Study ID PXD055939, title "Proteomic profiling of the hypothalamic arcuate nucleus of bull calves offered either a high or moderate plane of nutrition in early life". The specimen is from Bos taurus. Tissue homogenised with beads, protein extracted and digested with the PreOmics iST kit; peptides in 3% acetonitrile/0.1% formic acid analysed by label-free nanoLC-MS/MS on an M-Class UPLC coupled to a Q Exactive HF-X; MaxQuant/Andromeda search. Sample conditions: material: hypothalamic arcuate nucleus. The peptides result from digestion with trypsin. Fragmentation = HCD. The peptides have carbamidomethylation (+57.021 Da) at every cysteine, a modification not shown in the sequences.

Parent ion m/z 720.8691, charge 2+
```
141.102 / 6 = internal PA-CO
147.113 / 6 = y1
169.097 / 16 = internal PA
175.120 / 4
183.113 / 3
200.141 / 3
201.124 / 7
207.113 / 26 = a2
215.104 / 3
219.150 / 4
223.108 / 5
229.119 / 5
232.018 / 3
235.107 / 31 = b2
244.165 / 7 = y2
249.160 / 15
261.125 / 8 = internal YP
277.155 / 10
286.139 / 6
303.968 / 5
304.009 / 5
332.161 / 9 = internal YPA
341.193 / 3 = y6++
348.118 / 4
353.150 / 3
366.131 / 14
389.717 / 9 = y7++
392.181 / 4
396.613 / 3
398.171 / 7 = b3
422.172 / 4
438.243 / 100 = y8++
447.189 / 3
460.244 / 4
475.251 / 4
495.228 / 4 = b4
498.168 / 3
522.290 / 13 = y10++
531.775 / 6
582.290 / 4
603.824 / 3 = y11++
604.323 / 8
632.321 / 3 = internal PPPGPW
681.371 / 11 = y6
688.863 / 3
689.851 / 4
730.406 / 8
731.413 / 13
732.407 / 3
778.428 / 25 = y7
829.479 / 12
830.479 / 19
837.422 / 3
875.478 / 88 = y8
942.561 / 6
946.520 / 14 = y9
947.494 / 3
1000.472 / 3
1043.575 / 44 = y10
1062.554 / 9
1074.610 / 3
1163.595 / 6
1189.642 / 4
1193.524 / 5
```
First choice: SFYPAPPPGPWPK - 99%
Explained intensity: 64% | Species: Bos taurus | Observed mass: 1439.724 Da | Order not shown by the fragments: S1-F2, P8-W11
Likely interfering peptide: YSDMIVAAIQAEK/2 at m/z 719.87, with b3 366.131, y4 475.251, y7 730.406, y8 829.479, y9 942.561